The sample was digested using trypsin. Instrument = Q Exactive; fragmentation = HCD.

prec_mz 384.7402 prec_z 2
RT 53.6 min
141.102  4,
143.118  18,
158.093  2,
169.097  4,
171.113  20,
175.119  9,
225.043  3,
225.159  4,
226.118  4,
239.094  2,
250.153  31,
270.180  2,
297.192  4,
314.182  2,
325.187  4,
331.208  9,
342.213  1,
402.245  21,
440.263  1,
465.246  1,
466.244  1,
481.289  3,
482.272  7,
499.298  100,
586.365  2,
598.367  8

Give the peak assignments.
141.102 [internal-PA-CO], 143.118 [a2], 158.093 [y1-NH3], 169.097 [internal-PA], 171.113 [b2], 175.119 [y1], 226.118 [internal-PAG], 250.153 [y5++], 270.180 [b3], 314.182 [y3-NH3], 325.187 [internal-VPAG], 331.208 [y3], 402.245 [y4], 482.272 [y5-NH3], 499.298 [y5], 598.367 [y6]

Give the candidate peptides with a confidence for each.
GLVPAGVR
Conf.: 99%

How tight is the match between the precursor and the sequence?
m/z calculated: 384.7400. Resulting error: +0.6 ppm.

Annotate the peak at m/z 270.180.
m/z 270.180 is b3: the first 3 residues (GLV), charge 1+.

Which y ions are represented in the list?
y1, y3, y4, y5 and y6.